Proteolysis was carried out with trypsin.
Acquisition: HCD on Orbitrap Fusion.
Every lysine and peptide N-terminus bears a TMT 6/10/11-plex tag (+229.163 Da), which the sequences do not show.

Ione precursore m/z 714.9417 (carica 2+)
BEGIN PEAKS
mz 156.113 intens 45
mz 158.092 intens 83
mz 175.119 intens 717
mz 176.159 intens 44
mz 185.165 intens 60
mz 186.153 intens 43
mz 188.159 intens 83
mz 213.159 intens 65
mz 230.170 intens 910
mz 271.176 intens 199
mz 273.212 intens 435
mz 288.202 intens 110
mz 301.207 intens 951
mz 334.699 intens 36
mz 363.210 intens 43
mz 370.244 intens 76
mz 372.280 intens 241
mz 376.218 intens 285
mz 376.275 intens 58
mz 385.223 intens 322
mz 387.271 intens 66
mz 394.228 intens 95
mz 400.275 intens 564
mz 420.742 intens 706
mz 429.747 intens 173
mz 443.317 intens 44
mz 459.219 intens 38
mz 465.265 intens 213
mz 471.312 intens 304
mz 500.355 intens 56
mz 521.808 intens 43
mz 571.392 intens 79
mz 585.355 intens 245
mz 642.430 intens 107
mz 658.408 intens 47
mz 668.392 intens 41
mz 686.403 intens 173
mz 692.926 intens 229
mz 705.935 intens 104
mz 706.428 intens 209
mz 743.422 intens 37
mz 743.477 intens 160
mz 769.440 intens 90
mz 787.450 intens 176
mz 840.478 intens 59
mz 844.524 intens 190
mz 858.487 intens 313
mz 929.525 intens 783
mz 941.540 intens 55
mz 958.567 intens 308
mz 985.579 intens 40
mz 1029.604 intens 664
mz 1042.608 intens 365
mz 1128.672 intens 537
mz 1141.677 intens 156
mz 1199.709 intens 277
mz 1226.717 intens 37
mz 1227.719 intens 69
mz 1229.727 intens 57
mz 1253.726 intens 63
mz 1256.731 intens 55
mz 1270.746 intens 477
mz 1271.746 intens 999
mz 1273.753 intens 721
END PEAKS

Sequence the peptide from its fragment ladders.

Since the precursor at m/z 714.9417 has charge 2+, its neutral mass is 1427.869 Da.

Beginning at water plus a proton (19.018), read the y ions from the C-terminus:
y1 175.119: +156.101 = R
y2 288.202: +113.083 = L/I
y3 387.271: +99.069 = V
y4 500.355: +113.084 = L/I
y5 571.392: +71.037 = A
y6 642.430: +71.038 = A
y7 743.477: +101.047 = T
y8 844.524: +101.047 = T
y9 958.567: +114.043 = N
y10 1029.604: +71.037 = A
y11 1128.672: +99.068 = V
Delta mass, final y ion to intact peptide (MH+): 300.20 = A with the terminal +229.16

b ions: N-terminus first, starting mass one proton (1.007):
b1 301.207: +300.200 = A with the terminal +229.16
b2 400.275: +99.068 = V
b3 471.312: +71.037 = A
b4 585.355: +114.043 = N
b5 686.403: +101.048 = T
b6 787.450: +101.047 = T
b7 858.487: +71.037 = A
b8 929.525: +71.038 = A
b9 1042.608: +113.083 = L/I
b10 1141.677: +99.069 = V
Delta (MH+ - H2O - last b): 269.19 = possibly L/I + R

Spectrum assigned to AVANTTAALVLR (calc. 1427.866 Da). Note that the steps do not separate L from I.

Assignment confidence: 0.99
Peak annotations:
175.12  y1+
288.20  y2+
387.27  y3+
500.36  y4+
571.39  y5+
642.43  y6+
743.48  y7+
844.52  y8+
958.57  y9+
1029.60  y10+
1128.67  y11+
301.21  b1+
400.28  b2+
471.31  b3+
585.36  b4+
686.40  b5+
787.45  b6+
858.49  b7+
929.53  b8+
1042.61  b9+
1141.68  b10+
158.09  y1-NH3+
271.18  y2-NH3+
370.24  y3-NH3+
941.54  y9-NH3+
668.39  b5-H2O+
769.44  b6-H2O+
840.48  b7-H2O+
273.21  a1+
372.28  a2+
443.32  a3+
658.41  a5+
705.94  parent-H2O++
706.43  parent-NH3++
185.17  internal LV-CO
213.16  internal LV
230.17  intact tag